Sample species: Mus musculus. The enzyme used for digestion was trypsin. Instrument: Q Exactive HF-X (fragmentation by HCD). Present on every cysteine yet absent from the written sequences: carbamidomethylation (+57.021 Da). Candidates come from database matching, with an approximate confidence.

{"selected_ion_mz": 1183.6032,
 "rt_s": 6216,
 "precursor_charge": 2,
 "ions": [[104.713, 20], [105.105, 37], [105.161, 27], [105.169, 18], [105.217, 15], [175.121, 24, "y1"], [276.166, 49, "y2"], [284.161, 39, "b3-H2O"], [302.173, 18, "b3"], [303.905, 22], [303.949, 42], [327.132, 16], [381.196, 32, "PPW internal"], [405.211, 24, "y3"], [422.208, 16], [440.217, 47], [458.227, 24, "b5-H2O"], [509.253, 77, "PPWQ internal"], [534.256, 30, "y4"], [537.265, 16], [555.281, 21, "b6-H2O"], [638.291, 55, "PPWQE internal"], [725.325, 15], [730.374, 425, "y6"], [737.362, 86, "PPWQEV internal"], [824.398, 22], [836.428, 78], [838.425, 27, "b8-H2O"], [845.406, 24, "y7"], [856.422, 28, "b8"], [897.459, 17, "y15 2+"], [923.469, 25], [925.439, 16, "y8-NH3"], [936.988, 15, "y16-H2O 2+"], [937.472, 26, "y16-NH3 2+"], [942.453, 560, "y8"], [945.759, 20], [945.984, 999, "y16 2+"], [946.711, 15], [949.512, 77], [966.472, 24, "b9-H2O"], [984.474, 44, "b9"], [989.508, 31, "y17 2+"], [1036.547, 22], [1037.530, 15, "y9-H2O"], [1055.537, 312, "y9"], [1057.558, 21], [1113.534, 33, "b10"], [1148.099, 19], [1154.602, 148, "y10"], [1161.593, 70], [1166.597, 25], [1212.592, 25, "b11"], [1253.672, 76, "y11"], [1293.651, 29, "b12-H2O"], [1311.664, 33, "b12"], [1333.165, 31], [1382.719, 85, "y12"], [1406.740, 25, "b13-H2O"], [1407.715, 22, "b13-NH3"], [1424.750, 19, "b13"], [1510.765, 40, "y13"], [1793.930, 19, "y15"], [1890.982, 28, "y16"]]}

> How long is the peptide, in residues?
It contains 21 residues.

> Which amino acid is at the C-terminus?
R (arginine).

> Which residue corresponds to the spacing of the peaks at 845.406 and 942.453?
They sit 97.047 apart, and that matches proline (P) (residue mass 97.053).

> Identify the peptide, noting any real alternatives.
TSLSSPPWQEVVLPDPVEETR
Certainty: near certain

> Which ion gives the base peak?
Peak m/z 945.984 -> y16 2+: the last 16 residues (PPWQEVVLPDPVEETR), charge 2+.